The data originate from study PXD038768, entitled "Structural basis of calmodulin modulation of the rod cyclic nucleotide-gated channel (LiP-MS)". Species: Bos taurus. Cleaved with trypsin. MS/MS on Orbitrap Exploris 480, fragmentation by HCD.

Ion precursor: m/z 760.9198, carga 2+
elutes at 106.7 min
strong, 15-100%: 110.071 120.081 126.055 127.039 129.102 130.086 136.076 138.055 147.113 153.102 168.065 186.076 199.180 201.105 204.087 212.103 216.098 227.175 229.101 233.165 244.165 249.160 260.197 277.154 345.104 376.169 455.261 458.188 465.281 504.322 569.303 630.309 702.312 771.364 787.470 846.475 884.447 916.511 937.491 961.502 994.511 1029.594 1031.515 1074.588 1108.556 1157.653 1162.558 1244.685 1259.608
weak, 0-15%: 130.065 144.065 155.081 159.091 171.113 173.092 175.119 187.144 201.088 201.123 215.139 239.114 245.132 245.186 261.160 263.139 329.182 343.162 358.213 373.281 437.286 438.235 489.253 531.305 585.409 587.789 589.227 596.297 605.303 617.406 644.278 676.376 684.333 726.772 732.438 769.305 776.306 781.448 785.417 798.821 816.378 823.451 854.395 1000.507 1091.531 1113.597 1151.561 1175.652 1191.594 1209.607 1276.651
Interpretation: YLSQIESDRLALL
Reliability: highly likely
Modifications: none
Elemental formula: C68H113N17O22
Monoisotopic mass: 1519.8246 Da
Backbone bonds with an ion: 7 of 12
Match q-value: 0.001
Protein: hexokinase (HK1, A0A3Q1M0F0)
Position in protein: 864-876
Taxon: Bos taurus
Peaks accounted for:
245.186,y2
585.409,y5
787.470,y7
916.511,y8
1029.594,y9
1157.653,y10
1244.685,y11
277.154,b2
1276.651,b11
227.175,y2-H2O
249.160,a2
136.076,immonium Y